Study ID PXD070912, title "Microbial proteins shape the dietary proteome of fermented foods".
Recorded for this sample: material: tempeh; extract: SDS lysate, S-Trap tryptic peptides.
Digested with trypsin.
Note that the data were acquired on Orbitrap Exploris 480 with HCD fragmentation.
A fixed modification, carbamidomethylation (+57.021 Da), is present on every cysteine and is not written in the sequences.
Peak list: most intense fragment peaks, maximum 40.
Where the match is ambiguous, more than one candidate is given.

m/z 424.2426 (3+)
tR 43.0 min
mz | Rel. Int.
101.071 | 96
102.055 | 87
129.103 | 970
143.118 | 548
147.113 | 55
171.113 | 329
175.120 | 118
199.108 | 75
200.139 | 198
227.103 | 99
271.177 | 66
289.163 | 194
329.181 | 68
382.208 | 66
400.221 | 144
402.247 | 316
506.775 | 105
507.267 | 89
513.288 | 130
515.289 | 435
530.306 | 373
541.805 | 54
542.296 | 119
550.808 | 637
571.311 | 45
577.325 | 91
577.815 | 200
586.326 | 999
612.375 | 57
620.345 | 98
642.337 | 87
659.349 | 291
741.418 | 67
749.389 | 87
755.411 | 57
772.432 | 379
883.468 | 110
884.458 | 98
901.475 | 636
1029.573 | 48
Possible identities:
* VAAKELEQLNR	firm, 99%
Theoretical neutral mass: 1269.7041 Da; Precursor neutral mass: 1269.706 Da; Residues whose order the peaks leave open: none
Marked peaks: 101.07 -> Imm-Q | 102.06 -> Imm-E | 143.12 -> a2 | 171.11 -> b2 | 175.12 -> y1 | 200.14 -> internal AK | 271.18 -> internal AAK | 289.16 -> y2 | 329.18 -> internal AKE | 400.22 -> internal AAKE | 402.25 -> y3 | 506.78 -> y8-NH3++ | 515.29 -> y8++ | 530.31 -> y4 | 541.81 -> y9-H2O++ | 542.30 -> y9-NH3++ | 550.81 -> y9++ | 577.33 -> y10-H2O++ | 577.82 -> y10-NH3++ | 586.33 -> y10++ | 612.38 -> b6 | 659.35 -> y5 | 741.42 -> b7 | 755.41 -> y6-NH3 | 772.43 -> y6 | 883.47 -> y7-H2O | 901.48 -> y7 | 1029.57 -> y8